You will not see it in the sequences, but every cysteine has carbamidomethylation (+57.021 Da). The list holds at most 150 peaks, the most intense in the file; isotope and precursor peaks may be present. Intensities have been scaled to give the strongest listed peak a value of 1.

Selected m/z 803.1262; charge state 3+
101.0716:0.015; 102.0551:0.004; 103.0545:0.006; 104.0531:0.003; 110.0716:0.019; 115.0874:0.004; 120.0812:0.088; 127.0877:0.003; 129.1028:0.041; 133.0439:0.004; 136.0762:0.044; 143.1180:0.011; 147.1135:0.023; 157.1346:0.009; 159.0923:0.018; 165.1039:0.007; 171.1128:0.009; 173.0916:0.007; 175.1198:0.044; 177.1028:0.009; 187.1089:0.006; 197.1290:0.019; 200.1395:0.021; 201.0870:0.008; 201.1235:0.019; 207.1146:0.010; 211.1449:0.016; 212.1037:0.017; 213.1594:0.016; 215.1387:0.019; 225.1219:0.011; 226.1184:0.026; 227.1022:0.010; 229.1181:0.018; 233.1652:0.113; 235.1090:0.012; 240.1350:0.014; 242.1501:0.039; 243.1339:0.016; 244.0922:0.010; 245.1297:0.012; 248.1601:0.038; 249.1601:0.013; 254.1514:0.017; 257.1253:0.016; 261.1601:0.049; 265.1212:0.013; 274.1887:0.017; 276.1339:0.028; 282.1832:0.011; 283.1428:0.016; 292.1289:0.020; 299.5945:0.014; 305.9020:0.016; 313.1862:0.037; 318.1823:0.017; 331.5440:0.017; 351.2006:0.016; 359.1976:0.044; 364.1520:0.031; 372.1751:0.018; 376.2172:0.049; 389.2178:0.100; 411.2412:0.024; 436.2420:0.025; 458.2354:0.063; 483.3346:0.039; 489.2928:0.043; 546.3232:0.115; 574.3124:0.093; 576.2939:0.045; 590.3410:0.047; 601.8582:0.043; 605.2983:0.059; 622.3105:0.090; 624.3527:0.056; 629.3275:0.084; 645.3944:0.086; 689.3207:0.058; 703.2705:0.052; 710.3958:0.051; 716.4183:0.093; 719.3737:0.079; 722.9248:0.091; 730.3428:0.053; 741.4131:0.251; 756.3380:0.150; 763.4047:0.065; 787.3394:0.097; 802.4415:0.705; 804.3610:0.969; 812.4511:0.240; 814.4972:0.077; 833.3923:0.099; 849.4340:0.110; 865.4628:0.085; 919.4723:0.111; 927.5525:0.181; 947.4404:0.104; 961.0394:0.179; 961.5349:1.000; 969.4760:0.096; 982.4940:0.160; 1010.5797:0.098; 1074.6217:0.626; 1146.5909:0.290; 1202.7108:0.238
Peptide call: LFQVEYALGAIKLGSTAVGIQTK [99%]
Calculated mass: 2406.3522 Da
Precursor mass error: +1.9 ppm
Matched intensity: 36%
Cleavages seen: 12 of 22
Protein match: Proteasome subunit alpha type (BN1205_002250, B9PR77)
Organism: Toxoplasma gondii
Order not fixed by the main ion series: L1-F2, V4-Y6, A7-I11, G14-T16, G19-I20
Peak annotations: 147.1135 -> y1, 248.1601 -> y2, 376.2172 -> y3, 546.3232 -> y5, 645.3944 -> y6, 716.4183 -> y7, 961.5349 -> y10, 1074.6217 -> y11, 1202.7108 -> y12, 601.8582 -> y12++, 814.4972 -> y17++, 261.1601 -> b2, 389.2178 -> b3, 129.1028 -> y1-H2O, 359.1976 -> y3-NH3, 233.1652 -> a2, 143.1180 -> int LG-CO, 171.1128 -> int LG, 173.0916 -> int TA, 201.1235 -> int VE-CO, 207.1146 -> int YA-CO, 229.1181 -> int VE, 235.1090 -> int YA, 242.1501 -> int IQ, 276.1339 -> int FQ, 313.1862 -> int ALGA, 364.1520 -> int EYA, 101.0716 -> Q immonium, 102.0551 -> E immonium, 120.0812 -> F immonium, 136.0762 -> Y immonium

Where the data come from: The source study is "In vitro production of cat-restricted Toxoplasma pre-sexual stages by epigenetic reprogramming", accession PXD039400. Species listed for the study: Homo sapiens and Toxoplasma gondii RH. Infected human fibroblasts were lysed in cell lysis buffer. Proteins were stacked on a NuPAGE gel and digested in-gel with trypsin. NanoLC-MS/MS used a 200 cm µPAC column, a 360-min gradient and a Q Exactive HF. Digest: trypsin. The experiment used Q Exactive HF as its mass spectrometer.